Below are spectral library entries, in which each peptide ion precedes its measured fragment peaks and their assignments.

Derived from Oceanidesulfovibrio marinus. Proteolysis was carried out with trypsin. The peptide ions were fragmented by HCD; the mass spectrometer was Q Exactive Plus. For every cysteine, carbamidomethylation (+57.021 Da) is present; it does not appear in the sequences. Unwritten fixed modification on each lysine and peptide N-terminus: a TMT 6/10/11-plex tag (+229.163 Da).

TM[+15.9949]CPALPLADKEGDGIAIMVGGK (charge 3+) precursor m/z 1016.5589
```
m/z:110.578; ab:3
m/z:110.615; ab:4
m/z:110.652; ab:3
m/z:112.948; ab:5
m/z:112.953; ab:3
m/z:112.985; ab:7
m/z:112.990; ab:4
m/z:113.022; ab:6
m/z:113.027; ab:4
m/z:113.059; ab:3
m/z:199.071; ab:3
m/z:230.170; ab:17; assignment:intact tag
m/z:249.123; ab:3
m/z:277.118; ab:3
m/z:307.037; ab:5
m/z:331.217; ab:5; assignment:b1+
m/z:376.275; ab:14; assignment:y1+
m/z:397.150; ab:3
m/z:431.191; ab:4
m/z:433.297; ab:4; assignment:y2+
m/z:478.252; ab:3; assignment:b2+
m/z:490.318; ab:12; assignment:y3+
m/z:523.343; ab:7
m/z:574.287; ab:3; assignment:b3-CH4SO+
m/z:589.387; ab:7; assignment:y4+
m/z:624.391; ab:10
m/z:638.285; ab:5; assignment:b3+
m/z:674.326; ab:4
m/z:720.425; ab:9; assignment:y5+
m/z:726.409; ab:10
m/z:726.910; ab:26
m/z:737.477; ab:16
m/z:833.509; ab:4; assignment:y6+
m/z:836.546; ab:6
m/z:855.462; ab:5; assignment:b6-CH4SO+
m/z:867.005; ab:18; assignment:y13++
m/z:901.986; ab:5
m/z:904.549; ab:7; assignment:y7+
m/z:907.587; ab:3
m/z:919.458; ab:6; assignment:b6+
m/z:955.508; ab:10
m/z:980.011; ab:3
m/z:984.558; ab:4
m/z:987.508; ab:16; assignment:b14++
m/z:989.221; ab:5
m/z:994.895; ab:9
m/z:995.225; ab:100; assignment:parent-CH4SO+++
m/z:1010.554; ab:6; assignment:parent-H2O+++
m/z:1022.627; ab:4
m/z:1065.107; ab:10; assignment:y17++
m/z:1074.654; ab:20; assignment:y9+
m/z:1108.083; ab:3; assignment:b17++
m/z:1150.668; ab:3
m/z:1151.670; ab:4
m/z:1164.623; ab:4; assignment:b18++
m/z:1205.690; ab:8; assignment:y20++
m/z:1246.701; ab:3; assignment:y11+
m/z:1251.668; ab:3; assignment:b10-CH4SO+
m/z:1315.661; ab:5; assignment:b10+
m/z:1409.767; ab:3
m/z:1413.771; ab:4
m/z:1445.766; ab:5
m/z:1451.810; ab:6
m/z:1452.812; ab:17
```
Conf.: secure

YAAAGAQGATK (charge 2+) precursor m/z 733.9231
```
m/z:110.071; ab:6
m/z:149.583; ab:3
m/z:159.133; ab:5
m/z:173.149; ab:4
m/z:175.119; ab:8
m/z:175.156; ab:10
m/z:178.053; ab:5
m/z:183.475; ab:9
m/z:183.485; ab:7
m/z:183.600; ab:4
m/z:183.609; ab:6
m/z:188.159; ab:4
m/z:191.372; ab:3
m/z:220.809; ab:27
m/z:230.156; ab:3
m/z:230.170; ab:100; assignment:intact tag
m/z:248.180; ab:13
m/z:276.017; ab:4
m/z:301.663; ab:3
m/z:330.269; ab:3
m/z:364.235; ab:3
m/z:365.237; ab:21; assignment:a1+
m/z:376.275; ab:52; assignment:y1+
m/z:393.232; ab:67; assignment:b1+
m/z:436.275; ab:15; assignment:a2+
m/z:437.381; ab:3
m/z:464.270; ab:57; assignment:b2+
m/z:474.190; ab:13
m/z:477.322; ab:24; assignment:y2+
m/z:491.301; ab:5
m/z:507.312; ab:7; assignment:a3+
m/z:535.307; ab:55; assignment:b3+
m/z:548.359; ab:12; assignment:y3+
m/z:605.382; ab:45; assignment:y4+
m/z:606.342; ab:46; assignment:b4+
m/z:662.364; ab:4
m/z:663.365; ab:37; assignment:b5+
m/z:669.352; ab:3
m/z:670.325; ab:6
m/z:700.282; ab:5
m/z:701.831; ab:3
m/z:702.395; ab:5
m/z:706.409; ab:13
m/z:711.908; ab:7
m/z:715.422; ab:4; assignment:y5-H2O+
m/z:716.415; ab:9; assignment:y5-NH3+
m/z:717.357; ab:7
m/z:724.915; ab:27; assignment:parent-H2O++
m/z:804.478; ab:11; assignment:y6+
m/z:861.499; ab:48; assignment:y7+
m/z:862.460; ab:15; assignment:b7+
m/z:919.476; ab:9; assignment:b8+
m/z:932.535; ab:36; assignment:y8+
m/z:990.519; ab:11; assignment:b9+
m/z:1003.573; ab:29; assignment:y9+
m/z:1071.220; ab:3
m/z:1074.607; ab:36; assignment:y10+
m/z:1091.569; ab:7; assignment:b10+
m/z:1159.820; ab:3
m/z:1237.669; ab:16
m/z:1292.690; ab:5
m/z:1308.710; ab:47
m/z:1309.713; ab:60
m/z:1312.718; ab:12
```
Conf.: secure